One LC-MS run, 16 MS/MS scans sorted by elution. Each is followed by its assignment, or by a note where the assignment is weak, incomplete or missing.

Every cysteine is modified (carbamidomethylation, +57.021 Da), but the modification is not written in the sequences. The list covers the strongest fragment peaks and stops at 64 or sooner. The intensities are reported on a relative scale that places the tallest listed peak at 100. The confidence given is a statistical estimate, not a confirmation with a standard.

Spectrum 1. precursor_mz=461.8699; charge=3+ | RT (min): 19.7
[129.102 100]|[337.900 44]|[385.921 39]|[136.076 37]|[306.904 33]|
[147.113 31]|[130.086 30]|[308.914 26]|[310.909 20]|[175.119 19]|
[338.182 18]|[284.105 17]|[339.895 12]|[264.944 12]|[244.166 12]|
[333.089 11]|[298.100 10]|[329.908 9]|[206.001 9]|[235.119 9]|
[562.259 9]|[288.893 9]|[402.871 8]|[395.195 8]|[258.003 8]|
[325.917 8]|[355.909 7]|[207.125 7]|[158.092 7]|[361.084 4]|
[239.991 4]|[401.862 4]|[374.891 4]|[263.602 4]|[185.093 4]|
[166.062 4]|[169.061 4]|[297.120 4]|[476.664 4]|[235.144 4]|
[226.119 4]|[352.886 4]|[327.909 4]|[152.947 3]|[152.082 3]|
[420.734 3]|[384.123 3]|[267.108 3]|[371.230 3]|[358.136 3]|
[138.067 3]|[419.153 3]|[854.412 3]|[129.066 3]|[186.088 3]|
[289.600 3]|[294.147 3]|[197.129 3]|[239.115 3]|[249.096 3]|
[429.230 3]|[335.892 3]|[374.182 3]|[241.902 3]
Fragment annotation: none
Possible identities: unidentified
Observed mass: 1382.588 Da

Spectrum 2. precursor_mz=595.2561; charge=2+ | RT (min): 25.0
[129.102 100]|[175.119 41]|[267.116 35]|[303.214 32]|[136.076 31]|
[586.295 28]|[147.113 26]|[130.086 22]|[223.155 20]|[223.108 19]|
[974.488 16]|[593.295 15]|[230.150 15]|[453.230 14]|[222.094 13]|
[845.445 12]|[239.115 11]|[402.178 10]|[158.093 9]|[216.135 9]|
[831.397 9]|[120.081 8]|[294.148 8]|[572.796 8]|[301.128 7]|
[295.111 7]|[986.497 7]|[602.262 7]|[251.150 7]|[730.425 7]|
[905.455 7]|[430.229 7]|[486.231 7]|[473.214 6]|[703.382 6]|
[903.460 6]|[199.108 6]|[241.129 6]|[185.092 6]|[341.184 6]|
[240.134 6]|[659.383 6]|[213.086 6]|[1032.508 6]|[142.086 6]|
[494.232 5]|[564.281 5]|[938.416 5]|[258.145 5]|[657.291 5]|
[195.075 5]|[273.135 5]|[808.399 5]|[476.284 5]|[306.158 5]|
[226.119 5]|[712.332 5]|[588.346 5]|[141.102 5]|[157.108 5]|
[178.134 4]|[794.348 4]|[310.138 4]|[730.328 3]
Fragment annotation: 129.10 y1-18, 130.09 y1-17, 136.08 Imm-Y, 147.11 y1, 230.15 y2-64, 294.15 y2, 295.11 b2, 430.23 y4-64, 494.23 y4, 593.30 y5-64, 657.29 y5, 794.35 y6, 831.40 y7-64
Possible identities: {"MYTHYAEM[Oxidation]K": "95%"}
Calculated monoisotopic mass: 1188.4944 Da | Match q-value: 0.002 | Observed mass: 1188.498 Da | Residues whose order the peaks leave open: M1-Y2, A6-E7

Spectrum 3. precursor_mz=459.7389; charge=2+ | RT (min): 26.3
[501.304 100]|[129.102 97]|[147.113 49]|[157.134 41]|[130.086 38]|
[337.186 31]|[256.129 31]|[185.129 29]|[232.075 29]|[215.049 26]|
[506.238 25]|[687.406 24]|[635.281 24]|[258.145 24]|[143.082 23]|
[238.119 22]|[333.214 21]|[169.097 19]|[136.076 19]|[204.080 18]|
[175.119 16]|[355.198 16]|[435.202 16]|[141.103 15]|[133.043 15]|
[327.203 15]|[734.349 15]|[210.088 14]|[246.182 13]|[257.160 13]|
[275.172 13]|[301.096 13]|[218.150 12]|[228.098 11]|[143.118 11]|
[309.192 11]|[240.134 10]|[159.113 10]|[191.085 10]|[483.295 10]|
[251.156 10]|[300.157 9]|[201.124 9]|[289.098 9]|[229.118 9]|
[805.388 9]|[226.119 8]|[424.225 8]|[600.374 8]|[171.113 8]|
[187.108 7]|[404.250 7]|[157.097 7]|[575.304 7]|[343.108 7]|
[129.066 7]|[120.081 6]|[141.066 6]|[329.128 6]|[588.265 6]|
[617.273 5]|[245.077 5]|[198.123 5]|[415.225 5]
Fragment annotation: 129.10 y1-18, 130.09 y1-17, 133.04 Imm-C(cam), 147.11 y1, 204.08 a2, 232.08 b2, 238.12 internal PAS-18, 240.13 internal ASV-18, 246.18 y2, 251.16 y5^2+, 256.13 internal PAS, 258.15 internal ASV, 301.10 b3-18, 333.21 y3, 355.20 internal SVPA, 404.25 y4, 424.23 y8^2+, 483.30 y5-18, 501.30 y5, 600.37 y6, 687.41 y7
Possible identities: {"ACSVPASVK": "99%"}
Calculated monoisotopic mass: 917.4641 Da | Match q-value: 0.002 | Observed mass: 917.463 Da | Residues whose order the peaks leave open: none

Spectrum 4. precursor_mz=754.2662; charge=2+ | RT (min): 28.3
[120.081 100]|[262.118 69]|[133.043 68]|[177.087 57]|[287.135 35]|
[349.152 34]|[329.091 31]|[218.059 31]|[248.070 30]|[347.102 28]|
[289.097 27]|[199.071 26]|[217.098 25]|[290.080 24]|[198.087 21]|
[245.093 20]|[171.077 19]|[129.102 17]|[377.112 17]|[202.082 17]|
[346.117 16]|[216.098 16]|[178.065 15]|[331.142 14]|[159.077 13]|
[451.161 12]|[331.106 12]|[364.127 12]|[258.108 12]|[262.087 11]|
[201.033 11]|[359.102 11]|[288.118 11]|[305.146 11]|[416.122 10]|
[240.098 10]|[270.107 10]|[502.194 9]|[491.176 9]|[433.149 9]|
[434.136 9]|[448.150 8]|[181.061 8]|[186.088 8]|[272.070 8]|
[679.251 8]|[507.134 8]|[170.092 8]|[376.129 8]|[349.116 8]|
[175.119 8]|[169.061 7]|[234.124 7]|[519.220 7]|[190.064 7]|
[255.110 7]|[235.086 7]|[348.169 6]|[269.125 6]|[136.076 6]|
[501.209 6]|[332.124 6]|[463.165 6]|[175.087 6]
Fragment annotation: 120.08 Imm-F, 133.04 Imm-C(cam), 159.08 y2-18, 177.09 y2, 234.12 a2, 245.09 b2-17, 262.12 b2, 287.14 y3-18, 288.12 y3-17, 305.15 y3, 329.09 internal CEG-18, 331.11 internal SCT-18, 331.14 b3-18, 332.12 b3-17, 346.12 internal GCQ, 347.10 internal CEG, 349.12 internal SCT, 349.15 b3, 359.10 internal SCE-18, 376.13 internal CQS, 377.11 internal SCE, 433.15 internal GCQS, 434.14 internal SCEG, 448.15 y4-17, 491.18 b4-18, 507.13 internal CEGC, 679.25 b6-18
Possible identities: {"FNSCTSCEGCQSA": "70%"}
Observed mass: 1506.518 Da

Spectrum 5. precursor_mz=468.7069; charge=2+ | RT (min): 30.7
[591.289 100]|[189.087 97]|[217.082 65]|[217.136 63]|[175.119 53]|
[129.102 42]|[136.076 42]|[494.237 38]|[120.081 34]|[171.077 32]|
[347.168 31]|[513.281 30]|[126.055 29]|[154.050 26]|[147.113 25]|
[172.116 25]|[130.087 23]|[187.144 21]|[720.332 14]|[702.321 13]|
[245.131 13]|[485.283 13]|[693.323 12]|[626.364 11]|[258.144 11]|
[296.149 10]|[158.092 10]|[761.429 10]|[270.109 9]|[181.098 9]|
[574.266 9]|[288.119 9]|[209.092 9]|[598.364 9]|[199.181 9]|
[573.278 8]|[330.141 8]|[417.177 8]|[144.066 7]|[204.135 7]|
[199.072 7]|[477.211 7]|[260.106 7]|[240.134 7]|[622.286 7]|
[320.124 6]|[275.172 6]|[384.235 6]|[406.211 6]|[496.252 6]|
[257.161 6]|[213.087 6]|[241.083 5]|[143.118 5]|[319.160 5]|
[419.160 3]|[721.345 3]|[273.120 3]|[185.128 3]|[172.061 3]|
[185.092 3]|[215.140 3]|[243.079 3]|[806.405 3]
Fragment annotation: 120.08 Imm-F, 158.09 y1-17, 175.12 y1, 189.09 a2, 199.07 b2-18, 217.08 b2, 245.13 internal PF, 273.12 y2-17, 296.15 y5^2+, 320.12 internal FGD, 330.14 y3-17, 347.17 y3, 417.18 internal PFGD, 477.21 y4-17, 494.24 y4, 573.28 y5-18, 574.27 y5-17, 591.29 y5, 702.32 y6-18, 720.33 y6
Possible identities: {"SEEPFGDR": "95%"}
Calculated monoisotopic mass: 935.3985 Da | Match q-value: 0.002 | Observed mass: 935.399 Da | Residues whose order the peaks leave open: S1-E2, G6-D7

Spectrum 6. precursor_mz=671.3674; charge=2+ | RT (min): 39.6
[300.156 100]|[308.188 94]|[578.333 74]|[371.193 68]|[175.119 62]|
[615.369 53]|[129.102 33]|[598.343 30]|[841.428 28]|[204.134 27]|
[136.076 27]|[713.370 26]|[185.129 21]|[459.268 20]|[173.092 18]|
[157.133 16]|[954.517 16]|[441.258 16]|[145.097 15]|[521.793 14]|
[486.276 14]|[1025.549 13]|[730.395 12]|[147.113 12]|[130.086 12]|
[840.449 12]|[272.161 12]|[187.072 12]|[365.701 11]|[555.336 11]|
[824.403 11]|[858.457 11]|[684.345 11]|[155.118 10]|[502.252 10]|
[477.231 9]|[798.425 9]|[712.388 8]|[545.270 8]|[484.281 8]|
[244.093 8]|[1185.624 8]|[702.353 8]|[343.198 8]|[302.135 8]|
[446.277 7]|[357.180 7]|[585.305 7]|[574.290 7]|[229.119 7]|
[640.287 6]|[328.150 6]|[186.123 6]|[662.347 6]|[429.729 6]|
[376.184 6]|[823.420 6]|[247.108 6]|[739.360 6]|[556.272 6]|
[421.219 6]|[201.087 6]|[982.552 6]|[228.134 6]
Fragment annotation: none
Possible identities: unknown
Observed mass: 1340.720 Da

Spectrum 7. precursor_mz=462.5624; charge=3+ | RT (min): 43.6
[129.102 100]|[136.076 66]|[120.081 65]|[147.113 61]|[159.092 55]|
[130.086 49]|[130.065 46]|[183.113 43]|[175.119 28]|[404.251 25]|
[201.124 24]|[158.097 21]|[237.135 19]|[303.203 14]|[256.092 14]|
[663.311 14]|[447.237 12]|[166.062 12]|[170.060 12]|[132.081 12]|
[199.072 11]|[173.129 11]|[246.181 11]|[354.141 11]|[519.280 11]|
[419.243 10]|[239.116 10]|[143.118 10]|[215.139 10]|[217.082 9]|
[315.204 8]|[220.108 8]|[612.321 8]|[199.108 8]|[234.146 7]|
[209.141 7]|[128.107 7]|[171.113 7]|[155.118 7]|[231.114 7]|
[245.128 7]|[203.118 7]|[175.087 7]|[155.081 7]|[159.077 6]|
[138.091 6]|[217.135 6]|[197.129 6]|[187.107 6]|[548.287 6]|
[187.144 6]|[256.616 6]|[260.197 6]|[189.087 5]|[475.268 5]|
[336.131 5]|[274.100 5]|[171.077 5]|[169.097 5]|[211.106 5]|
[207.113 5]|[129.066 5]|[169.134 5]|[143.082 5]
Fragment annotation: 129.10 y1-18, 130.09 y1-17, 147.11 y1, 159.09 Imm-W, 201.12 a2, 211.11 b2-18, 246.18 y2, 303.20 y3, 336.13 internal HTD-18, 354.14 internal HTD, 404.25 y4, 447.24 b4-18, 519.28 y5, 548.29 b5-18, 663.31 b6-18
Possible identities: {"EVVHTDWDTGVK": "90%"}
Calculated monoisotopic mass: 1384.6623 Da | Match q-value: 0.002 | Observed mass: 1384.665 Da | Residues whose order the peaks leave open: E1-W7

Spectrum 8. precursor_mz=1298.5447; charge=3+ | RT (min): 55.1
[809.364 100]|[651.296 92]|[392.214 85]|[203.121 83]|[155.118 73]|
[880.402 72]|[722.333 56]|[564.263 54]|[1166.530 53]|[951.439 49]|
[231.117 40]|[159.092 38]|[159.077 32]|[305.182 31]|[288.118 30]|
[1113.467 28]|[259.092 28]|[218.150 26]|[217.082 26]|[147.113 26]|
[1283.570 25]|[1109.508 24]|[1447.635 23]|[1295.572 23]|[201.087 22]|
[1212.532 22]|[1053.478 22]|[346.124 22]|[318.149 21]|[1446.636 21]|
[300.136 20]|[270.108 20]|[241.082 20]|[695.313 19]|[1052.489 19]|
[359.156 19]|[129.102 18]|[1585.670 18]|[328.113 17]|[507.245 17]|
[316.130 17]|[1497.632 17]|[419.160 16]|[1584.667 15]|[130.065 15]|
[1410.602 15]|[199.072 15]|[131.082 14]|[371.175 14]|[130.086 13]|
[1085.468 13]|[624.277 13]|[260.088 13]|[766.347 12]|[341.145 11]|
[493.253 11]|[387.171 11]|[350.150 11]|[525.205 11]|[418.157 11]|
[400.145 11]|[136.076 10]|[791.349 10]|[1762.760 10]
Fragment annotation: none
Possible identities: unidentified
Observed mass: 3892.612 Da

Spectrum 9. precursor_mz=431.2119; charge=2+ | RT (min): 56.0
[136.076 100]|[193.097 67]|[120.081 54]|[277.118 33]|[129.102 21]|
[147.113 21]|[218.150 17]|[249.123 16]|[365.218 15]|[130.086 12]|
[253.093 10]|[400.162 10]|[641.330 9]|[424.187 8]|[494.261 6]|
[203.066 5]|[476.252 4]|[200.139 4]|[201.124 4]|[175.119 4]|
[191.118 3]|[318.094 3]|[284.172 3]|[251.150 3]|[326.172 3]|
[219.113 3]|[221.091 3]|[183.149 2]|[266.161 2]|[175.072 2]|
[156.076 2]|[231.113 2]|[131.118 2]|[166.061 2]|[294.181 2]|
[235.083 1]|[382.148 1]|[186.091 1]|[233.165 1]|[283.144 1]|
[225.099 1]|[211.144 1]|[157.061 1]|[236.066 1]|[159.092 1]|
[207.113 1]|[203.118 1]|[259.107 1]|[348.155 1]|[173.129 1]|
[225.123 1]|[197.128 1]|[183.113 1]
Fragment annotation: 120.08 Imm-F, 129.10 y1-18, 130.09 y1-17, 136.08 Imm-Y, 147.11 y1, 191.12 internal FA-28, 193.10 a2, 200.14 y2-18, 201.12 y2-17, 218.15 y2, 219.11 internal FA, 221.09 b2, 249.12 internal FE-28, 259.11 internal FE-18, 277.12 internal FE, 348.16 internal EFA, 365.22 y3, 424.19 internal FEF, 476.25 y4-18, 494.26 y4, 641.33 y5
Possible identities: {"GYFEFAK": "85%"}
Calculated monoisotopic mass: 860.4069 Da | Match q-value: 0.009 | Observed mass: 860.409 Da | Residues whose order the peaks leave open: G1-Y2

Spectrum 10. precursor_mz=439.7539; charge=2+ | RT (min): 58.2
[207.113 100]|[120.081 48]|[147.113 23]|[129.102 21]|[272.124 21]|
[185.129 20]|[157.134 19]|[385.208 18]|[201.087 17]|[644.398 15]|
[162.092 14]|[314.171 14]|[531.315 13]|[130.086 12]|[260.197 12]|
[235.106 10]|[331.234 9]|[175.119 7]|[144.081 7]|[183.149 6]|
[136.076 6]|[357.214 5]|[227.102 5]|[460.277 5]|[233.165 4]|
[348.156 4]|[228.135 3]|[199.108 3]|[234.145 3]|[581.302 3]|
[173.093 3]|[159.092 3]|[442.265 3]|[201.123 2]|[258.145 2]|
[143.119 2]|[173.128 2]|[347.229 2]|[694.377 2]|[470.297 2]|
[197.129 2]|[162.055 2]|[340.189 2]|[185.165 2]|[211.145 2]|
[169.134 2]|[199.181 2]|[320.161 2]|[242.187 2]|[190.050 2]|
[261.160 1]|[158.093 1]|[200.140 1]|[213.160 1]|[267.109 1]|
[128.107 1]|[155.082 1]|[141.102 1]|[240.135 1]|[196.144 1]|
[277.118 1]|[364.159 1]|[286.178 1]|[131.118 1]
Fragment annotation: 120.08 Imm-F, 129.10 y1-18, 130.09 y1-17, 147.11 y1, 157.13 internal LA-28, 173.09 internal AE-28, 185.13 internal LA, 201.09 internal AE, 207.11 a2, 233.17 internal FL-28, 235.11 b2, 242.19 y2-18, 260.20 y2, 261.16 internal FL, 272.12 internal AEA, 314.17 internal LAE, 331.23 y3, 385.21 internal LAEA, 442.27 y4-18, 460.28 y4, 531.32 y5, 644.40 y6
Possible identities: {"SFLAEAIK": "95%"}
Calculated monoisotopic mass: 877.4909 Da | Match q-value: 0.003 | Observed mass: 877.493 Da | Residues whose order the peaks leave open: S1-F2

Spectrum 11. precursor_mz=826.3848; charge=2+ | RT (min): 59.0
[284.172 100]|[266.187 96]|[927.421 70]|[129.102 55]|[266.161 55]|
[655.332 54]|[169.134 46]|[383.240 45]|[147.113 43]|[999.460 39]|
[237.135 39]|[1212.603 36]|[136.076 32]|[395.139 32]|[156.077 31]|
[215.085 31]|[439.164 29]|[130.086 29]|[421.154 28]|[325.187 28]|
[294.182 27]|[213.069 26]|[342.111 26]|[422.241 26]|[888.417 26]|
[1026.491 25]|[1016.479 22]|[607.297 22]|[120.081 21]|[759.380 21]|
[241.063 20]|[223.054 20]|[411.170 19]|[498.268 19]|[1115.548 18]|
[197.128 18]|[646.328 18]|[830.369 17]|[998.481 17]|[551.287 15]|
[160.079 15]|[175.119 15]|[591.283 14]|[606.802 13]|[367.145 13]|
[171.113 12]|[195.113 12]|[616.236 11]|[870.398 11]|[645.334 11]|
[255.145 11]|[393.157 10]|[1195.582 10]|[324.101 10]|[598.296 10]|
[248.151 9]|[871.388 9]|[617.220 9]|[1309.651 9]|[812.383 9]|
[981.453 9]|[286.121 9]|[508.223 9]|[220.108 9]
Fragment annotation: none
Possible identities: unknown
Observed mass: 1650.755 Da

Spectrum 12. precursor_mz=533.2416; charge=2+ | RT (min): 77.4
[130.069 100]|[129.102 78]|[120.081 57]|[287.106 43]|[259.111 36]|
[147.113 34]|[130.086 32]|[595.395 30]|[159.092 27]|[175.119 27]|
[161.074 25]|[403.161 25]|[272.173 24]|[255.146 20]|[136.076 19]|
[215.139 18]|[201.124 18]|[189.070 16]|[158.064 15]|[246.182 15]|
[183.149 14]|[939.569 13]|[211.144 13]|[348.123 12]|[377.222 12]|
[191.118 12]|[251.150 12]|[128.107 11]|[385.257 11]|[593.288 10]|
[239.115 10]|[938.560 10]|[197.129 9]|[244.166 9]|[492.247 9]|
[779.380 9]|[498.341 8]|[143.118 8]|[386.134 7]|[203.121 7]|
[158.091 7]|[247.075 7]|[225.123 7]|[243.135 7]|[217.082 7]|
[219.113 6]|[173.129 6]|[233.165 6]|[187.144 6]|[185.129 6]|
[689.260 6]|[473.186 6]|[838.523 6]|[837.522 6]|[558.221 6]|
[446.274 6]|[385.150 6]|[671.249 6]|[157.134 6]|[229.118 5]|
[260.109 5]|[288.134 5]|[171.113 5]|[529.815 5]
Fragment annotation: none
Possible identities: unassigned
Observed mass: 1064.469 Da

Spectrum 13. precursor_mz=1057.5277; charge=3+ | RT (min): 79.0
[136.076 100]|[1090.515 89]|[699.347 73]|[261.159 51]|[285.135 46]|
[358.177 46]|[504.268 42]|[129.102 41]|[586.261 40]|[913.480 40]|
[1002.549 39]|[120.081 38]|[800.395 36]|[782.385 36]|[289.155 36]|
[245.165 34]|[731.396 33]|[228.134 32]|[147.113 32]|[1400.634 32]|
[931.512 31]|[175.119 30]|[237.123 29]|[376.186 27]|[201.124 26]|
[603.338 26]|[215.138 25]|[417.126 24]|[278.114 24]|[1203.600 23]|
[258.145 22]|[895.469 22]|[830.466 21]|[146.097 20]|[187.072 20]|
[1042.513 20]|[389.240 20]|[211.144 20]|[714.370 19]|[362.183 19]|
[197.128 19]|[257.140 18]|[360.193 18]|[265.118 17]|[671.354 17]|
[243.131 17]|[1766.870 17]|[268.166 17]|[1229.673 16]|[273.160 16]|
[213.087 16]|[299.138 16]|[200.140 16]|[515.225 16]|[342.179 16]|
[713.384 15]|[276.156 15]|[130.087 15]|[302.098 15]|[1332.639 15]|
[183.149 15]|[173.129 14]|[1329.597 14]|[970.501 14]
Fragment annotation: none
Possible identities: none found
Observed mass: 3169.561 Da

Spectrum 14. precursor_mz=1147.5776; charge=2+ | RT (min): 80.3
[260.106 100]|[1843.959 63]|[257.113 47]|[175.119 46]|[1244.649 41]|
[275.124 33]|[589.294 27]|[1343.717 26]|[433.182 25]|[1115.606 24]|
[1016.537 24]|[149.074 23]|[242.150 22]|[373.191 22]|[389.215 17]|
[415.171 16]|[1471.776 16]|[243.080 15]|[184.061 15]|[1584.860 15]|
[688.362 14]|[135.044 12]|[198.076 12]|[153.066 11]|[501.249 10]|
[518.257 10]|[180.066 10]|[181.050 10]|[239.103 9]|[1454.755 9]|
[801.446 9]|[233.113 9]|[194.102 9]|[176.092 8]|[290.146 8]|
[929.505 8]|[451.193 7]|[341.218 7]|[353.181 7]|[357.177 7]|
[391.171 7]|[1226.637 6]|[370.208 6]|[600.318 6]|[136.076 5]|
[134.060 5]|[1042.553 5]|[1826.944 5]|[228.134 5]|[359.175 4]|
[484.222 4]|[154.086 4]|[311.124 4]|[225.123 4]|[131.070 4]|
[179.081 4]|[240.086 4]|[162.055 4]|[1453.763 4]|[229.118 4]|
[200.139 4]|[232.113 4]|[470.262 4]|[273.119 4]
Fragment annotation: none
Possible identities: no reliable match
Observed mass: 2293.141 Da

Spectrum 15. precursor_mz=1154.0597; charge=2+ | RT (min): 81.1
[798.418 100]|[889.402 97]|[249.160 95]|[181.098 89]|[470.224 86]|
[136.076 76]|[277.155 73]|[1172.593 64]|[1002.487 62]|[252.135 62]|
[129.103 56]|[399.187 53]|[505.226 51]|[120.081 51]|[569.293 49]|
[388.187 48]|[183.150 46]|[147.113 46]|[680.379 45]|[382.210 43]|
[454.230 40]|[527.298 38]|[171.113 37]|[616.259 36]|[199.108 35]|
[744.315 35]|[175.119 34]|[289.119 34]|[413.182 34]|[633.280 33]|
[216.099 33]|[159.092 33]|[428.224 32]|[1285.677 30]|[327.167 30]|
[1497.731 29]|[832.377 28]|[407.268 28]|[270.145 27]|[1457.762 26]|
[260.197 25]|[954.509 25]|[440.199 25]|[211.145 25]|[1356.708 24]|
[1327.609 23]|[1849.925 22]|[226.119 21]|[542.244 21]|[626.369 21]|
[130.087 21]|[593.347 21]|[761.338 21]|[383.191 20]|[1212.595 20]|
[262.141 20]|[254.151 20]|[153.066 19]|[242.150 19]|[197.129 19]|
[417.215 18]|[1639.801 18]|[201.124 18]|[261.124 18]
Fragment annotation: 120.08 Imm-F, 129.10 y1-18, 130.09 y1-17, 147.11 y1, 159.09 Imm-W, 260.20 y2, 407.27 y3, 440.20 b5-18, 593.35 y4, 680.38 y5, 1639.80 y14, 1849.93 y16
Possible identities: {"GMPTAPLSEDEEGTLVSWFLK": "90%"}
Calculated monoisotopic mass: 2306.1141 Da | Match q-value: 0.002 | Observed mass: 2306.105 Da | Residues whose order the peaks leave open: G1-A5, P6-L7, S8-V16

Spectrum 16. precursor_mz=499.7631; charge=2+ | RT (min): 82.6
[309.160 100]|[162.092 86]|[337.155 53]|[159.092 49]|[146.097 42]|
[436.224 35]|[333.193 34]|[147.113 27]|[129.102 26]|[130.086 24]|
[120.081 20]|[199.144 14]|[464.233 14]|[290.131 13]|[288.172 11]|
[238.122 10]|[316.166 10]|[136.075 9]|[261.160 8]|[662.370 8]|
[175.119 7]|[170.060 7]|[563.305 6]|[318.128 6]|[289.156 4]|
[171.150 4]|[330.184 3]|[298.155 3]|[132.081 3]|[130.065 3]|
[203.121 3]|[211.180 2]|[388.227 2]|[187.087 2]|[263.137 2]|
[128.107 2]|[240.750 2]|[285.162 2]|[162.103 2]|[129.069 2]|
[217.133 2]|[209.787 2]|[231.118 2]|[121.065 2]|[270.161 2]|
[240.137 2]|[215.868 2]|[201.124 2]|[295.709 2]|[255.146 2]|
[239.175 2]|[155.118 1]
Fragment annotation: none
Possible identities: no peptide assigned
Observed mass: 997.512 Da

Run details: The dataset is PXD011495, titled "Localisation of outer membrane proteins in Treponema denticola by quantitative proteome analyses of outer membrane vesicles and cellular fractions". This sample is of Treponema denticola ATCC 35405 origin. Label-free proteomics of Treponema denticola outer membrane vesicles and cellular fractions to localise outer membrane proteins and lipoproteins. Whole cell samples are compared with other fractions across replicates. Sample conditions: strain: ATCC 35405. Digestion enzyme: trypsin. Recorded with HCD fragmentation (instrument: Q Exactive).